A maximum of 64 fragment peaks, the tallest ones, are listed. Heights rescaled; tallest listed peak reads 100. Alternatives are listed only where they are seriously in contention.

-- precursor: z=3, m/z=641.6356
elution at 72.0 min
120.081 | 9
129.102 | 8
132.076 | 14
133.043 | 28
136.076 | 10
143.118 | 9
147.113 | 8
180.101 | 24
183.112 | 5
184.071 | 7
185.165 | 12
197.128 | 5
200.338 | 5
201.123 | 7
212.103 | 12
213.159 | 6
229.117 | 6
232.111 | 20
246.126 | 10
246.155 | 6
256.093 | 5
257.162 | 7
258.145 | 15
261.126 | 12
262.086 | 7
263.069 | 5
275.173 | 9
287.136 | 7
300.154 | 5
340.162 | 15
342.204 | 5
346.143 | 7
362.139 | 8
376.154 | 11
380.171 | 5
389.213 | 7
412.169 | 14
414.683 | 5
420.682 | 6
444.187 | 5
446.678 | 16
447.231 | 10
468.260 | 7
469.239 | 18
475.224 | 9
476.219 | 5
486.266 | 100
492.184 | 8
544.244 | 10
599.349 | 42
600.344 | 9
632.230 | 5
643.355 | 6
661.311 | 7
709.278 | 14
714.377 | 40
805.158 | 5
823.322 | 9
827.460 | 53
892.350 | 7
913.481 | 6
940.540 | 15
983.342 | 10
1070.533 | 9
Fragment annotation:
  147.113 y1 +K
  275.173 y2 +Q
  389.213 y3 +N
  486.266 y4 +P
  599.349 y5 +L
  714.377 y6 +D
  827.460 y7 +L
  940.540 y8 +I
  261.126 b2 +IM[+15.9949]
  376.154 b3 +D
  475.224 b4 +V
  709.278 b6 +SM[+15.9949]
  823.322 b7 +N
  129.102 y1-H2O
  257.162 y2-H2O
  258.145 y2-NH3
  469.239 y4-NH3
  197.128 b2-CH4SO
  544.244 b5-H2O
  201.123 internal-LD-CO
  212.103 internal-PN
  229.117 internal-LD
  262.086 internal-M[+15.9949]N
  263.069 internal-M[+15.9949]D
  340.162 internal-PNQ
  342.204 internal-ILD
  362.139 internal-M[+15.9949]DV
  133.043 immonium C(cam)
ID: IM[+15.9949]DVSM[+15.9949]NC[+57.0215]ILDLPNQK
P(correct): 99%
PTMs: oxidation on M2, oxidation on M6 and carbamidomethylation on C8; Elemental formula: C79H135N21O28S3; Calculated mass: 1921.8948 Da; Precursor error: -5.1 ppm; Intensity explained: 61%; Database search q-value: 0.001; Precursor neutral mass: 1921.885 Da; Residues whose order the peaks leave open: I1-M2, S5-M6

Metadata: Organisms in this study: Physcomitrium patens and Arabidopsis thaliana. Proteins were digested with trypsin. These spectra were measured on Q Exactive.